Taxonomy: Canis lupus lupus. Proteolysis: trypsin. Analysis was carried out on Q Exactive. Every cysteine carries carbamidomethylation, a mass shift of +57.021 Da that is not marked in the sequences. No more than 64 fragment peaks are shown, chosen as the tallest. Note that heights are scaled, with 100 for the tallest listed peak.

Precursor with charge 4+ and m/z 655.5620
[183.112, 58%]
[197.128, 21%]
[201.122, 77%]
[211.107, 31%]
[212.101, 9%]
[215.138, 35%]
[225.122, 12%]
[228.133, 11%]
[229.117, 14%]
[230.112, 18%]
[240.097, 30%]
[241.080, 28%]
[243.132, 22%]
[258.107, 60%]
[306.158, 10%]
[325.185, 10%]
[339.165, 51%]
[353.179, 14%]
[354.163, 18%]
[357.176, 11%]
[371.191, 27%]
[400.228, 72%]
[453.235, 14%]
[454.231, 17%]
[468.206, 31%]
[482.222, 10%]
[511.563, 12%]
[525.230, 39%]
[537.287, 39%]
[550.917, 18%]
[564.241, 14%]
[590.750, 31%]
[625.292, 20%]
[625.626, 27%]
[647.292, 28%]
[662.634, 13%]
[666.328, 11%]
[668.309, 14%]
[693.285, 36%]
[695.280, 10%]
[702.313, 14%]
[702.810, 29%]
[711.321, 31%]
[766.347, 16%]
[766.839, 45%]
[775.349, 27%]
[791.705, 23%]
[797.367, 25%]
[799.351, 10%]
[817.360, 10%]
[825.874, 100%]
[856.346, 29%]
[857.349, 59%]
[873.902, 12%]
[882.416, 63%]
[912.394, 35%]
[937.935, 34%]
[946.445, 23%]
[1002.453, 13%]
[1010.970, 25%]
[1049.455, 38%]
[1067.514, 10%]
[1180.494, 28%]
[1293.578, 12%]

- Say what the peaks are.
  y3 +PQR at 400.228, y4 +H at 537.287, y5 +E at 666.328, y6 +M at 797.367, y7 +D at 912.394, y8 +H at 1049.455, y8²⁺ at 525.230, y9 +M at 1180.494, y9²⁺ at 590.750, y10 +L at 1293.578, y10²⁺ at 647.292, y11²⁺ +Q at 711.321, y12²⁺ +Q at 775.349, y13²⁺ +T at 825.874, y13³⁺ at 550.917, y14²⁺ +L at 882.416, y15²⁺ +Q at 946.445, y16²⁺ +E at 1010.970, y17²⁺ +L at 1067.514, b2 +EV at 229.117, b3 +Q at 357.176, y11-H2O²⁺ at 702.313, y11-NH3²⁺ at 702.810, y12-H2O²⁺ at 766.347, y12-NH3²⁺ at 766.839, y13-NH3²⁺ at 817.360, y14-NH3²⁺ at 873.902, y15-NH3²⁺ at 937.935, y16-NH3²⁺ at 1002.453, b2-H2O at 211.107, b3-H2O at 339.165, b4-H2O at 468.206, a2 at 201.122, LT-H2O internal at 197.128, TQ-H2O internal at 212.101, LT internal at 215.138, EL-H2O internal at 225.122, VQ internal at 228.133, TQ internal at 230.112, QE-H2O internal at 240.097, EL internal at 243.132, QE internal at 258.107, QEL-H2O internal at 353.179, QEL internal at 371.191

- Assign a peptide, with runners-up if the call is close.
  EVQELEQLTQQLMHDMEHPQR
Estimated confidence: 99%

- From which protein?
  Zyxin (ZYX, A0A8C0Q2X9), residues 500 to 520.